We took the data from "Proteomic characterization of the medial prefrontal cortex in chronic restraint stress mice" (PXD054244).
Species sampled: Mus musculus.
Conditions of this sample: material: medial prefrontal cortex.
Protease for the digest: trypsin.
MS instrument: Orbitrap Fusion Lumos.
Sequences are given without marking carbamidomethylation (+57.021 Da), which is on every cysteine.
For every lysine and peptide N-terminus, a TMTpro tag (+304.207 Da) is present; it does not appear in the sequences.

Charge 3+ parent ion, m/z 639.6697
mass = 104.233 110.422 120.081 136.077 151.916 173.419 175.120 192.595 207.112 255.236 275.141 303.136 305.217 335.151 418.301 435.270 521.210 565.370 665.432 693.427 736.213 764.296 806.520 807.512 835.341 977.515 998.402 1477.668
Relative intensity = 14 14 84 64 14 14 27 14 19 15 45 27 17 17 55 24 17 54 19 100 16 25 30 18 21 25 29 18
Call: IFQILYANEGECR
Reliability: 99%
Could also be: n/a
Modifications: only the fixed ones
Elemental formula: C79[13C]7H134N20[15N]2O25S
Mass error: +4.5 ppm
Bond coverage: 10 of 12
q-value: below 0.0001
From protein: Rho-associated protein kinase 1 (Rock1, P70335)
Location: 1195-1207
Order not fixed by the main ion series: N8-E9, G10-E11
Annotation:
120.081,immonium F
136.077,immonium Y
175.120,y1
305.217,whole tag
335.151,y2
418.301,b1
521.210,y4
565.370,b2
665.432,a3
693.427,b3
764.296,y6
806.520,b4
835.341,y7
998.402,y8